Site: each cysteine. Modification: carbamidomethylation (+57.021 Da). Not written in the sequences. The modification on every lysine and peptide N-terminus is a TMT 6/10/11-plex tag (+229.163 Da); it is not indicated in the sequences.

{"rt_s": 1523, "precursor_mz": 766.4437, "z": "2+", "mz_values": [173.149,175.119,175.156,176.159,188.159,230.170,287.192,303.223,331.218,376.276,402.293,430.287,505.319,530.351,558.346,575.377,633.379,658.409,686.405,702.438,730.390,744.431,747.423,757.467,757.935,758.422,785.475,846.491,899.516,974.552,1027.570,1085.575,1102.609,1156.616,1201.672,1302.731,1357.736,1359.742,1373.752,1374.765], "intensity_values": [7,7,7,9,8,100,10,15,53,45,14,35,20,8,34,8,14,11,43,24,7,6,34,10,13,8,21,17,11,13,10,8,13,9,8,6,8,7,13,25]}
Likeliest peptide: TVQQVNQEK
Estimated confidence: 99%
Calculated monoisotopic mass: 1530.8772 Da | Bond coverage: 8 of 8 | Precursor neutral mass: 1530.873 Da | Residues whose order the peaks leave open: none
Fragment assignments: 230.170 whole tag; 303.223 a(1); 331.218 b(1); 376.276 y(1); 402.293 a(2); 430.287 b(2); 505.319 y(2); 530.351 a(3); 558.346 b(3); 633.379 y(3); 658.409 a(4); 686.405 b(4); 730.390 y(4)-NH3; 747.423 y(4); 757.935 p-NH3(2+); 785.475 b(5); 846.491 y(5); 899.516 b(6); 974.552 y(6); 1027.570 b(7); 1085.575 y(7)-NH3; 1102.609 y(7); 1156.616 b(8); 1201.672 y(8)

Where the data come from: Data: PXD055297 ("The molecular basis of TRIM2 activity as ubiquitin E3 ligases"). The study's record names Homo sapiens and Mus musculus. Experimental condition: method: TMT isobaric labelling, high pH reversed-phase fractionation, nanoLC-MS/MS DDA; fraction: fraction 10. Digest: trypsin. Frag. method: HCD.